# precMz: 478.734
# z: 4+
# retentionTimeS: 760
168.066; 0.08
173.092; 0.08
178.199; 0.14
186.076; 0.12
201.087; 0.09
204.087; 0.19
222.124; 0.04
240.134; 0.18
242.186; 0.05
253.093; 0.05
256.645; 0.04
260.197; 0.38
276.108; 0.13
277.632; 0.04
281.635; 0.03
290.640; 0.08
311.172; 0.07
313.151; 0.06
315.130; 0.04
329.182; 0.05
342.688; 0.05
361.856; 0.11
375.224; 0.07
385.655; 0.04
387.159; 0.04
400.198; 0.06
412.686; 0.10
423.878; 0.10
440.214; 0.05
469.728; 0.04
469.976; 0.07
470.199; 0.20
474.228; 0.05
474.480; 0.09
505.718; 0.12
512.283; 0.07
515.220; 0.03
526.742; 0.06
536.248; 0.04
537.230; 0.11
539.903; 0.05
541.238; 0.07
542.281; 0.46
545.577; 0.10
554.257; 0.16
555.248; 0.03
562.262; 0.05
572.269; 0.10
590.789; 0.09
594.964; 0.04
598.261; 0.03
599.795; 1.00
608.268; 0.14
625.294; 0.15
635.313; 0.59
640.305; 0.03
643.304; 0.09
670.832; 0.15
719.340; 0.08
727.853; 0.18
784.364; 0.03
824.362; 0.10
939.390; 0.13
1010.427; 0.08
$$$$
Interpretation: EKAENAADGARDTAHDLK - 99%
Elemental formula: C77H126N26O31 | Monoisotopic mass: 1910.9082 Da | Intensity explained: 66% | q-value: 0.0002 | Precursor neutral mass: 1910.907 Da
Fragment matches: 599.795: y11^2; 635.313: y12^2; 542.281: y10^2; 260.197: y2; 240.134: b2-18; 727.853: y14^2; 554.257: b5-18; 670.832: y13^2; 625.294: b6-18; 361.856: y10^3; 423.878: y12^3; 572.269: b5; 643.304: b6; 474.480: p-17^4; 590.789: y11-18^2; 201.087: AE internal; 173.092: TA internal; 719.340: y14-17^2; 375.224: y3; 512.283: y4; 311.172: b3-18; 313.151: b6-18^2; 400.198: y7^2; 440.214: b4-18; 474.228: p-18^4; 342.688: y6^2; 329.182: b3; 242.186: y2-18; 253.093: HD internal; 594.964: y17^3; 277.632: b5-18^2; 256.645: y4^2; 315.130: AEN internal

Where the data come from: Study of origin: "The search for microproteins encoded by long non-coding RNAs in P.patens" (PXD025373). Source organism: Physcomitrium patens. Conditions of this sample: material: gametophore; extract: endogenous peptides. The samples were not digested with a protease. Fragment spectra were generated by HCD and measured on Q Exactive HF.